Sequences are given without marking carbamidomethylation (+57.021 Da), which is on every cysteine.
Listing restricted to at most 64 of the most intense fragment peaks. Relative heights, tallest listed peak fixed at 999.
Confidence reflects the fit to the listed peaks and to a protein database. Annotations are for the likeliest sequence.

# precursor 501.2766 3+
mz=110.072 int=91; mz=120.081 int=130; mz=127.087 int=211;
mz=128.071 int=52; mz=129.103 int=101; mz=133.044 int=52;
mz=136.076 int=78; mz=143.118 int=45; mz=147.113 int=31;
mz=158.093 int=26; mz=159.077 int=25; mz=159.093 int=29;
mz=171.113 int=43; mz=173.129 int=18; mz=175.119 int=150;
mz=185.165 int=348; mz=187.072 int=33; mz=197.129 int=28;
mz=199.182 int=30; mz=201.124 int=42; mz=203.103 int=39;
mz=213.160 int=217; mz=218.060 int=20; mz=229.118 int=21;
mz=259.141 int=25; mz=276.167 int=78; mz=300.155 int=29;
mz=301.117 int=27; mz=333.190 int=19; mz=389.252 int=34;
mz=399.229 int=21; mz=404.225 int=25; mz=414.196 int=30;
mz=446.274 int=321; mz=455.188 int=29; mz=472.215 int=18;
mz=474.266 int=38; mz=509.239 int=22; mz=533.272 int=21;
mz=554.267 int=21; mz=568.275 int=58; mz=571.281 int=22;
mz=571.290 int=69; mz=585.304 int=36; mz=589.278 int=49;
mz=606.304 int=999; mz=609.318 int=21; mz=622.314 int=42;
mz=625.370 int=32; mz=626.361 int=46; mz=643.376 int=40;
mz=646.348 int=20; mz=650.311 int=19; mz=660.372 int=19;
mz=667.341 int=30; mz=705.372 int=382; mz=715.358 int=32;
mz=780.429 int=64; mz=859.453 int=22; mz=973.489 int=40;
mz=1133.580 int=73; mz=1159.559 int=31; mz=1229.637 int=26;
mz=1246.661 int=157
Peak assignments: no assignments
First choice: not identified
Observed mass: 1500.808 Da

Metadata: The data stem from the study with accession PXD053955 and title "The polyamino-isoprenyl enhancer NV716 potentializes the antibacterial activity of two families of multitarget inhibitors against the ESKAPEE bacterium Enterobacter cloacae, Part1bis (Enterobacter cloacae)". Derived from Enterobacter cloacae. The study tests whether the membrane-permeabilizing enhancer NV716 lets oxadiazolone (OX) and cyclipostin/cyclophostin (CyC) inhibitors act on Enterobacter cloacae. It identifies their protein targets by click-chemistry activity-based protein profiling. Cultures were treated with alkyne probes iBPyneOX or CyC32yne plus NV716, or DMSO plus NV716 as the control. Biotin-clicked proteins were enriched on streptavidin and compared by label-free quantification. The sample: strain: ATCC 23355; material: cell lysate; extract: streptavidin enrichment of click-labelled proteins. Digestion enzyme: trypsin. Analysis was carried out on Q Exactive Plus. The software merged each recognised isotope cluster into one peak at charge 1.